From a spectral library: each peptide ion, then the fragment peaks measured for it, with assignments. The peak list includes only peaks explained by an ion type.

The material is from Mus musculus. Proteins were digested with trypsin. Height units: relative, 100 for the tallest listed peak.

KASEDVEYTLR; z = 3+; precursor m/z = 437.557
102.055=13 [imm E],
136.076=100 [imm Y],
158.092=5 [y1-NH3+],
175.119=28 [y1+],
288.203=5 [y2+],
332.108=3 [int. SED],
389.249=13 [y3+],
513.231=4 [b5-H2O+],
531.239=21 [b5+],
552.313=24 [y4+],
630.305=8 [b6+],
663.346=6 [y5-H2O+],
681.355=12 [y5+],
759.354=2 [b7+]
Confidence: confident